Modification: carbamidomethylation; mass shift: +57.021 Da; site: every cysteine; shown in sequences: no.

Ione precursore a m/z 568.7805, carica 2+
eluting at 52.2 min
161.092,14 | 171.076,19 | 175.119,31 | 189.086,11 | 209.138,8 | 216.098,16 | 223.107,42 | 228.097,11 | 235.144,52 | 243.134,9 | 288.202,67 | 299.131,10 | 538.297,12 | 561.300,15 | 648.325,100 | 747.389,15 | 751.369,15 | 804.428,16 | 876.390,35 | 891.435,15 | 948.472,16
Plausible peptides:
* STGSGVSASDLR: very high, 99%
Calculated monoisotopic mass: 1135.5469 Da
Precursor error: -0.4 ppm
Share of listed intensity explained: 62%
Bond coverage: 8 of 11
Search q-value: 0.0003
Observed mass: 1135.546 Da
Identified fragments:
161.092,14 = a2 | 171.076,19 = b2-H2O | 175.119,31 = y1 | 189.086,11 = b2 | 209.138,8 = n/a | 216.098,16 = n/a | 223.107,42 = n/a | 228.097,11 = b3-H2O | 235.144,52 = n/a | 243.134,9 = n/a | 288.202,67 = y2 | 299.131,10 = n/a | 538.297,12 = n/a | 561.300,15 = y5 | 648.325,100 = y6 | 747.389,15 = y7 | 751.369,15 = n/a | 804.428,16 = y8 | 876.390,35 = n/a | 891.435,15 = y9 | 948.472,16 = y10

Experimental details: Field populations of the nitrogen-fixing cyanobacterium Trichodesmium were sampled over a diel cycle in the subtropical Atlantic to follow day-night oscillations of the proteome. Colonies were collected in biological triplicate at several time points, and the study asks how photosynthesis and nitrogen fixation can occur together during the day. Conditions of this sample: organism: Trichodesmium; material: colonies of mixed morphology; setting: open ocean surface, subtropical Atlantic; extract: SDS protein extract, tryptic digest. Proteins were subjected to digestion with trypsin. Analysis was carried out on Q Exactive HF.